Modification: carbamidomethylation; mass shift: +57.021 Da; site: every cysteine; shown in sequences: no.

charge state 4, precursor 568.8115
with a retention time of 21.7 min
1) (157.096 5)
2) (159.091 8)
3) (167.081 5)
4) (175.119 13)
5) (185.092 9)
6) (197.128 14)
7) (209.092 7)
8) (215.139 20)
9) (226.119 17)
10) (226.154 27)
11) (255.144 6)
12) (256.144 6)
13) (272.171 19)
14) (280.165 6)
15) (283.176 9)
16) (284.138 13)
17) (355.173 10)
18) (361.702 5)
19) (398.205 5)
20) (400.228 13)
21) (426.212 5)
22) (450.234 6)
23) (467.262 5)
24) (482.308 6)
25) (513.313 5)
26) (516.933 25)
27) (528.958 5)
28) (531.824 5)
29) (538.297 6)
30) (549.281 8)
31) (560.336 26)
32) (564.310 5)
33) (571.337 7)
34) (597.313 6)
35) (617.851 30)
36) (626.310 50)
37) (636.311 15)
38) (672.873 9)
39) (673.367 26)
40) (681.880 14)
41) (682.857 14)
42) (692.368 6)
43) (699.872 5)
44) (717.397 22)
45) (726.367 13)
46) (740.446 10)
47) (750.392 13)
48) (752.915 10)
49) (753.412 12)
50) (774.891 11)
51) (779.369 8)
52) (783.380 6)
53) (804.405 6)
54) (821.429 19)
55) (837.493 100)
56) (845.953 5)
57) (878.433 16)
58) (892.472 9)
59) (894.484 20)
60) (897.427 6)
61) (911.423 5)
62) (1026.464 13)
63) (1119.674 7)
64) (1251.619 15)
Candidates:
1. ELNKPWAAQDGPKPGLGLQPR (prob. 99%)
Mods: none; Formula: C102H162N30O29; Mass error: +2.0 ppm; Explained intensity: 62%; Protein: Leucine-rich repeat-containing protein 25 (LRRC25, Q8N386); Order not fixed by the main ion series: E1-K4, P12-K13, G15-G17
Ion assignments: 159.091 [Imm-W], 175.119 [y1], 215.139 [a2], 226.119 [QP internal], 226.154 [KP internal], 255.144 [y2-17], 256.144 [PW-28 internal], 272.171 [y2], 283.176 [GPK internal], 284.138 [PW internal], 398.205 [DGPK internal], 400.228 [y3], 426.212 [PWAA internal], 467.262 [b4-18], 513.313 [y4], 531.824 [y10^2], 560.336 [y11^2], 564.310 [y16^3], 617.851 [y12^2], 672.873 [y13-18^2], 673.367 [y13-17^2], 681.880 [y13^2], 717.397 [y14^2], 740.446 [y7], 750.392 [b6-18], 752.915 [y15^2], 753.412 [y15^2 13C], 821.429 [b7-18], 837.493 [y8], 845.953 [y16^2], 892.472 [b8-18], 894.484 [y17^2], 1119.674 [y11]

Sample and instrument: Origin (species): Homo sapiens. The sample: material: extracellular vesicles from monocyte-derived macrophages. Protease: trypsin. Spectra were acquired by HCD fragmentation.